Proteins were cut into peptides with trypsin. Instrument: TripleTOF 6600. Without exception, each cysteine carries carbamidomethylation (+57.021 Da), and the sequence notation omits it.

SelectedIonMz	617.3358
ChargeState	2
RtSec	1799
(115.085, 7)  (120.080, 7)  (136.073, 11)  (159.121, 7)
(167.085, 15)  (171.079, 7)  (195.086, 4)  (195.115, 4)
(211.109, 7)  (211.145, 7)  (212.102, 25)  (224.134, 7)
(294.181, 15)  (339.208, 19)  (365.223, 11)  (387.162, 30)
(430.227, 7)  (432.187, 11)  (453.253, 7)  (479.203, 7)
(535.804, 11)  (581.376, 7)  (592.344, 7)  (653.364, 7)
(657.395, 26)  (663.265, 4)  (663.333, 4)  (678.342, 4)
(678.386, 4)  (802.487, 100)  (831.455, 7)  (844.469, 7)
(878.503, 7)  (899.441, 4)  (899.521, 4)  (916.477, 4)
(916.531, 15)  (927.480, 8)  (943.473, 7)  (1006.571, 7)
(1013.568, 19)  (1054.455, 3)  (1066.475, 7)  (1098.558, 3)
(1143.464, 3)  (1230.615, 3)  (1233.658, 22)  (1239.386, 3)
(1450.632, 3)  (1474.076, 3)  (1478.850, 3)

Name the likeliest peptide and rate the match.
YGPNPIQVAFK
How sure: near certain

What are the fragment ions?
120.080 = Imm-F | 136.073 = Imm-Y | 294.181 = y2 | 365.223 = y3 | 432.187 = b4 | 535.804 = y10²⁺ | 592.344 = y5 | 802.487 = y7 | 916.531 = y8 | 1013.568 = y9 | 1233.658 = precursor

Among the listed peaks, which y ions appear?
y2, y3, y5, y7, y8, y9 and y10.

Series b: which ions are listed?
b4.

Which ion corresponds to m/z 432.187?
The signal at m/z 432.187 corresponds to b4, namely the first 4 residues (YGPN), charge 1+.